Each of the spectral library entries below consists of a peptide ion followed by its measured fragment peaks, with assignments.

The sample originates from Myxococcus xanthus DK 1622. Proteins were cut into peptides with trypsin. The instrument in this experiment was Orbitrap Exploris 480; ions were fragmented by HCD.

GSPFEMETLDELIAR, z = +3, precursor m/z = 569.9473
261.091,7 <int EM>; 273.295,4; 277.117,5 <int FE>; 312.154,5 <int TLD-H2O>; 329.185,7; 330.166,5 <int TLD>
342.215,4 <y(3)-NH3>; 358.161,10 <int LDE>; 359.156,6; 359.240,62 <y(3)>; 374.172,25 <int PFE>; 401.695,4
457.248,4 <y(8)-NH3²⁺>; 459.205,6 <int ETLD>; 472.325,51 <y(4)>; 481.225,4; 499.299,14; 505.212,11 <int PFEM>
518.222,6 <b(5)>; 556.255,5; 583.356,6 <y(5)-H2O>; 601.252,6; 601.367,51 <y(5)>; 619.309,4
634.257,14 <int PFEME>; 649.266,6 <b(6)>; 668.848,5; 698.390,5 <y(6)-H2O>; 716.238,5; 716.395,100 <y(6)>
717.260,6; 717.415,36; 718.279,5; 726.355,7; 735.310,9; 761.386,6
761.876,21; 773.377,6 <y(13)-H2O²⁺>; 829.473,17 <y(7)>; 861.356,8; 879.359,8 <b(8)>; 922.496,5
930.522,13 <y(8)>; 963.403,8; 1024.453,6; 1089.446,4 <b(10)-H2O>; 1218.499,4 <b(11)-H2O>; 1246.244,4
1319.649,5 <y(11)>
Conf.: 0.99

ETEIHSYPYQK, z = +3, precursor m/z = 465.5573
250.083,9; 250.107,4; 251.152,2; 257.161,3 <y(2)-H2O>; 258.144,5 <y(2)-NH3>; 264.175,2
267.109,48; 268.148,8 <y(4)²⁺>; 275.172,4 <y(2)>; 340.188,12; 359.198,7; 360.167,3
361.183,13; 376.541,3; 389.182,3; 389.679,2; 394.719,4; 411.224,8
422.225,11; 438.236,4 <y(3)>; 442.226,6; 451.259,10; 451.768,3; 452.722,3 <y(7)-H2O²⁺>
459.238,33; 461.724,12 <y(7)²⁺>; 474.267,18; 475.195,3; 493.204,5; 506.775,3
515.783,9; 518.268,5 <y(8)²⁺>; 521.275,4; 535.287,19 <y(4)>; 555.803,3; 560.286,3
564.307,100; 573.778,5 <y(9)-H2O²⁺>; 574.285,6 <y(9)-NH3²⁺>; 578.791,4; 582.792,3 <y(9)²⁺>; 583.293,3 <y(9)²⁺ iso1>
584.288,2; 588.277,5; 589.294,40; 606.296,4; 614.310,8; 615.304,2
633.320,2 <y(10)²⁺>; 636.336,3; 654.351,4; 659.310,5; 661.299,3; 677.326,5
679.303,5 <b(6)-H2O>; 698.351,3 <y(5)>; 717.390,16; 785.381,5 <y(6)>; 786.397,2; 788.429,20
824.358,2; 896.479,3; 901.514,14; 1030.562,5
Conf.: 0.99

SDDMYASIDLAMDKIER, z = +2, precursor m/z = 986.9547
267.116,4 <int MY-CO>; 295.111,4 <int MY>; 304.163,11 <y(2)>; 318.093,94 <b(3)>; 366.142,5; 373.136,19
410.138,8 <int DMY>; 417.247,10 <y(3)>; 421.137,10 <a(4)>; 431.123,4 <b(4)-H2O>; 436.133,6; 449.134,34 <b(4)>
450.132,6; 466.277,5; 481.165,8; 520.173,5; 536.200,7; 545.340,29 <y(4)>
567.177,6; 584.202,14 <a(5)>; 594.189,7 <b(5)-H2O>; 607.237,6; 612.197,26 <b(5)>; 638.214,4
645.840,13 <y(11)²⁺>; 655.237,6 <a(6)>; 660.368,14 <y(5)>; 665.222,9 <b(6)-H2O>; 681.360,17 <y(12)²⁺>; 683.232,21 <b(6)>
752.255,12 <b(7)-H2O>; 762.891,18 <y(13)²⁺>; 763.881,6; 770.267,11 <b(7)>; 783.892,8; 791.408,25 <y(6)>
794.310,5; 828.412,10 <y(14)²⁺>; 828.911,15 <y(14)²⁺ iso1>; 862.446,37 <y(7)>; 864.438,5; 865.331,7
885.931,12 <y(15)²⁺>; 924.959,5; 975.529,45 <y(8)>; 977.954,13 <parent-H2O²⁺>; 980.385,4; 982.499,11
998.380,8 <b(9)>; 1071.610,5; 1073.533,4 <y(9)-NH3>; 1081.554,4; 1090.556,83 <y(9)>; 1183.566,4
1203.641,45 <y(10)>; 1272.661,4 <y(11)-H2O>; 1290.673,100 <y(11)>; 1343.692,5 <y(12)-H2O>; 1345.681,4; 1361.712,88 <y(12)>
1438.773,4; 1445.724,5; 1524.779,30 <y(13)>; 1799.791,4
Conf.: 0.99

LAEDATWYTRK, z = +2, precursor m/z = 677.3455
264.134,6; 282.145,13; 320.162,6; 353.220,6; 381.212,7; 429.201,5 <b(4)>
460.211,9; 474.736,8; 476.238,5; 477.238,12; 485.742,5; 513.239,5
528.251,7; 534.262,6; 548.265,9; 565.275,27; 567.329,8 <y(4)>; 576.282,6 <y(9)-H2O²⁺>
576.774,20 <y(9)-NH3²⁺>; 585.287,7 <y(9)²⁺>; 585.783,18; 591.783,6; 611.286,5; 611.789,5 <y(10)-H2O²⁺>
613.341,6; 614.352,4; 620.294,5; 620.796,12 <y(10)²⁺>; 625.802,6; 634.307,32
636.310,6; 659.350,5; 660.307,6; 668.336,5 <parent-H2O²⁺>; 668.837,12 <parent-NH3²⁺>; 669.328,5
672.311,5; 737.362,5; 753.406,11 <y(5)>; 759.348,6; 802.355,6; 820.406,5
851.400,10; 854.451,12 <y(6)>; 873.377,5; 912.453,5; 925.485,8 <y(7)>; 970.476,5
974.429,22; 998.470,18; 1035.489,6; 1038.473,5; 1040.521,10 <y(8)>; 1041.509,7
1055.491,23; 1073.506,8; 1152.544,12 <y(9)-NH3>; 1153.529,14; 1154.549,6; 1169.568,12 <y(9)>
1170.555,100; 1182.548,9; 1239.583,9; 1240.599,9 <y(10)>
Conf.: 0.99

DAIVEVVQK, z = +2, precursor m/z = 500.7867
254.151,5; 257.162,10 <y(2)-H2O>; 258.144,13 <y(2)-NH3>; 260.197,7; 261.200,8; 272.164,5 <a(3)>
274.104,3; 275.171,17 <y(2)>; 283.186,3; 284.161,3; 288.203,5; 298.142,5
300.155,26 <b(3)>; 312.180,3; 325.226,4; 326.227,8; 328.189,11 <int VEV>; 332.238,4
339.202,2; 342.204,4 <int IVE>; 343.216,6; 353.218,4; 354.223,10; 374.239,13 <y(3)>
407.756,4 <y(7)²⁺>; 411.236,2; 425.142,4; 427.256,4 <int VEVV>; 429.293,6; 441.268,4 <int IVEV>
455.744,2; 456.250,4; 473.309,16 <y(4)>; 478.244,4; 482.319,15; 491.777,2 <parent-H2O²⁺>
494.264,3; 525.288,2; 543.351,4; 555.313,4; 560.278,3; 584.339,5 <y(5)-H2O>
585.334,6; 585.827,4; 602.351,55 <y(5)>; 625.298,5; 631.381,3; 683.338,4
684.377,2; 685.431,11; 694.386,4; 701.420,100 <y(6)>; 712.381,3; 729.374,3
730.396,4; 739.352,3; 740.319,21; 789.424,3; 801.447,5; 814.506,22 <y(7)>
859.434,2; 904.463,3; 955.480,4; 956.484,4
Conf.: 0.99

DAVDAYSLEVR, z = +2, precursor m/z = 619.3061
261.091,5; 274.189,12 <y(2)>; 279.102,4; 279.145,4; 286.140,21 <b(3)>; 302.099,5
318.182,5; 350.182,4; 373.138,9; 380.208,8; 383.156,4 <b(4)-H2O>; 398.219,32
401.169,9 <b(4)>; 403.231,5 <y(3)>; 469.256,8; 472.209,8 <b(5)>; 480.244,9; 489.250,100
516.313,8 <y(4)>; 518.310,4; 524.595,4; 524.929,8; 545.797,4; 546.291,4
601.809,6; 602.316,7; 603.348,39 <y(5)>; 610.323,6; 610.815,4; 611.321,6
655.349,3; 660.331,5; 702.853,4; 712.372,6; 715.339,15; 716.852,5
718.350,4; 726.370,4; 737.860,4; 738.364,5; 748.367,3; 752.371,4
766.411,55 <y(6)>; 769.396,54; 773.946,5; 775.407,5; 776.421,4; 786.388,19
815.403,6; 823.921,5; 824.408,4; 829.887,10; 831.432,6; 837.449,38 <y(7)>
840.433,56; 844.986,5; 904.461,8; 934.474,6 <y(8)-H2O>; 952.476,94 <y(8)>; 977.491,19
979.486,4; 994.395,4; 1051.562,10; 1052.550,8
Conf.: 0.99